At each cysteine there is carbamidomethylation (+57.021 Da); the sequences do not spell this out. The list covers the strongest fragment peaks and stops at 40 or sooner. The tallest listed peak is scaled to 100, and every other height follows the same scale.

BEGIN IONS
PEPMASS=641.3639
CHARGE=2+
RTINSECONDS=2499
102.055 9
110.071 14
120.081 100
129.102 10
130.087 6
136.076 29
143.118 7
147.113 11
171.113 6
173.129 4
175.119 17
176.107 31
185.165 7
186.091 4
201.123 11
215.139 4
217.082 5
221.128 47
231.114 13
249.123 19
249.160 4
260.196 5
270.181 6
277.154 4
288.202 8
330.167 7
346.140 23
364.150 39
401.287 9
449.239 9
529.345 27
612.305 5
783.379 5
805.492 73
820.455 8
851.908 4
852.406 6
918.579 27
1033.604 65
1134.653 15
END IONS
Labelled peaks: [(120.081, "immonium F"), (136.076, "immonium Y"), (175.119, "y1"), (217.082, "internal TD"), (221.128, "a2"), (231.114, "b2-H2O"), (249.123, "b2"), (249.160, "internal LY-CO"), (277.154, "internal LY"), (288.202, "y2"), (330.167, "internal TDL"), (346.140, "b3-H2O"), (364.150, "b3"), (401.287, "y3"), (529.345, "y4"), (805.492, "y6"), (918.579, "y7"), (1033.604, "y8"), (1134.653, "y9")]
Top hit: FTDLYIQIIR (almost certain, 99%)
PTMs: none | Chemical formula: C61H96N14O16 | Precursor mass error: +0.3 ppm | Matched intensity: 75% | Backbone bonds with an ion: 8 of 9 | Species: Homo sapiens | Order taken from the database: Y5-I6

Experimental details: The sample was obtained from Homo sapiens. Conditions of this sample: run type: fraction series; strain: Hep3B; material: cells; health: hepatocellular carcinoma; method: Q Exactive, data-dependent LC-MS/MS; fraction: fraction 17. Fragmentation | HCD.